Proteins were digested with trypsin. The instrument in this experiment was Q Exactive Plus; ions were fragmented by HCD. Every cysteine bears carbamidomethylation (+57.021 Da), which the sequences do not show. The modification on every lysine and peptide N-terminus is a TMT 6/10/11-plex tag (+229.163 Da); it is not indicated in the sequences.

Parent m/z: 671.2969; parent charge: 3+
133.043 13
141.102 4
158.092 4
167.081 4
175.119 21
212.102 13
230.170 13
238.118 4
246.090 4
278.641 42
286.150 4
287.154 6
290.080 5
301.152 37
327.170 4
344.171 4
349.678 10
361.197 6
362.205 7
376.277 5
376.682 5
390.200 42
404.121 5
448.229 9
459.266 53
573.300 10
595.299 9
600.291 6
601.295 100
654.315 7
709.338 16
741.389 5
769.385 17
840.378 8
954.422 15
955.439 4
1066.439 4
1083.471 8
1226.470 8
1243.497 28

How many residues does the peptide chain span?
14 residues long.

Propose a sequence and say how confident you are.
{"CPNPACENMNFSWR": "99%"}

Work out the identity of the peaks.
133.043 [immonium C(cam)]; 158.092 [y1-NH3+]; 175.119 [y1+]; 212.102 [int. PN]; 230.170 [whole tag]; 246.090 [int. NM]; 290.080 [int. CE]; 344.171 [y2-NH3+]; 361.197 [y2+]; 362.205 [a1+]; 390.200 [b1+]; 404.121 [int. CEN]; 448.229 [y3+]; 573.300 [a3+]; 595.299 [y4+]; 601.295 [b3+]; 709.338 [y5+]; 741.389 [a5+]; 769.385 [b5+]; 840.378 [y6+]; 954.422 [y7+]; 1066.439 [y8-NH3+]; 1083.471 [y8+]; 1226.470 [y9-NH3+]; 1243.497 [y9+]

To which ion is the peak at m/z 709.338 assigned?
The identity of the m/z 709.338 peak is y5+: the last 5 residues (NFSWR), charge 1+.

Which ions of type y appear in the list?
y1, y2, y3, y4, y5, y6, y7, y8 and y9.

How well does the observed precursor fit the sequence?
Taking 671.2973 as the calculated m/z, the error equals -0.6 ppm.

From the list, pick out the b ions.
b1, b3 and b5.